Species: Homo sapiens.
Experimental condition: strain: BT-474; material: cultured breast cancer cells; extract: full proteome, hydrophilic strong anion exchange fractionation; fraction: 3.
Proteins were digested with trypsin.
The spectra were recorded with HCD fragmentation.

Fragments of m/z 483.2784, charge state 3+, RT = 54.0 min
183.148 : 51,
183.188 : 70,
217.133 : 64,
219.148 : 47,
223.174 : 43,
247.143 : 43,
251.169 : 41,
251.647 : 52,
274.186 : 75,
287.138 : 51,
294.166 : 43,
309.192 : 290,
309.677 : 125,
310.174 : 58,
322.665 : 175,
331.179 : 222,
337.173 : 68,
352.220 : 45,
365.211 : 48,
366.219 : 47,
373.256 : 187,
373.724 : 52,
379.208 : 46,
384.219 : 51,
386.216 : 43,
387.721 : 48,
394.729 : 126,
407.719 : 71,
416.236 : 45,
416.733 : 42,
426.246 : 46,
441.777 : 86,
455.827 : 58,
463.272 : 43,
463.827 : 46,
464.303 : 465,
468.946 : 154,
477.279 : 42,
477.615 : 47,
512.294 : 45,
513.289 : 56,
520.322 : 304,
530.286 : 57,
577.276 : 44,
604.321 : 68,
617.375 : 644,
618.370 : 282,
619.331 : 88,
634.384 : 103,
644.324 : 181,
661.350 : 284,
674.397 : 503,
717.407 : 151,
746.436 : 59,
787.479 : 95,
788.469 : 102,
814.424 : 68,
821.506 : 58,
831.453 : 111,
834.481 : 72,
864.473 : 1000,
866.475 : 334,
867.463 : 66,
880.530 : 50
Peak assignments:
  617.375 y5
  674.397 y6
  520.322 y4
  309.192 y5^2+
  661.350 b5
  331.179 b5^2+
  373.256 y3
  644.324 b5-NH3
  322.665 b5-NH3^2+
  831.453 b7
  634.384 y11^2+
  787.479 y7
  274.186 y2
  407.719 b7-NH3^2+
  337.173 b2
  814.424 b7-NH3
  530.286 b4-NH3
  387.721 b6^2+
  477.615 precursor-H2O^3+ iso1
  219.148 FV-CO internal
  379.208 b6-NH3^2+
  416.236 b7^2+
  247.143 FV internal
  477.279 precursor-H2O^3+
Call: [+43.0058]-HRPLNLGPFVVR (very high)
PTMs: carbamylation on the N-terminus
Formula: C66H106N22O15
Precursor mass error: -5.1 ppm
Neutral mass: 1446.813 Da